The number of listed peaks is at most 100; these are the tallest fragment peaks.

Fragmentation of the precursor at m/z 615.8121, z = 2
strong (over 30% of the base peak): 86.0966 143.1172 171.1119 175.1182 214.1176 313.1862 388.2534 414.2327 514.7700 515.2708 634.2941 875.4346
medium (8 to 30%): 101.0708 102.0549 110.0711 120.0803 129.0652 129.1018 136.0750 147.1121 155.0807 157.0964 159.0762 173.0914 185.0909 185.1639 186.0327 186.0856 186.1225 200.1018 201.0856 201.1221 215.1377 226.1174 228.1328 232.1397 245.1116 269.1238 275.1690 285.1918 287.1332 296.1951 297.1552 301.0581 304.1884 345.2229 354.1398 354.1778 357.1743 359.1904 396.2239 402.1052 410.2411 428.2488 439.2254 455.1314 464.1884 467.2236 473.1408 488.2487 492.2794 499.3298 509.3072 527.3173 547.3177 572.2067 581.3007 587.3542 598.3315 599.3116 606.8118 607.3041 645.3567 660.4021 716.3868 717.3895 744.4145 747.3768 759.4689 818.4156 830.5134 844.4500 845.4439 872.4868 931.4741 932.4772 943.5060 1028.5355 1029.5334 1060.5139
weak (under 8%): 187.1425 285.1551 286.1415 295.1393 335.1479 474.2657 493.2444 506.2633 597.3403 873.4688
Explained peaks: y1 175.1182 | y2 335.1479 | y3 464.1884 | y5 634.2941 | y6 747.3768 | y7 818.4156 | y8 875.4346 | y10 1060.5139 | b2 171.1119 | b3 228.1328 | y9-H2O(2+) 493.2444 | b6-NH3 467.2236 | a2 143.1172 | p-H2O(2+) 606.8118 | p-NH3(2+) 607.3041 | internal-VGQ 285.1551 | immonium L/I 86.0966 | immonium Q 101.0708 | immonium E 102.0549
First choice: AVGQGALGIEC(cam)R
Assignment confidence: 0.99
Elemental formula: C50H87N17O17S
Intensity explained: 27%
Cleavages seen: 9 of 11
Cleavage: one end was not made by the enzyme
Order not fixed by the main ion series: A1-V2, G8-I9

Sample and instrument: Enzyme: trypsin. The mass spectrometer used was Q Exactive, with HCD as the fragmentation method.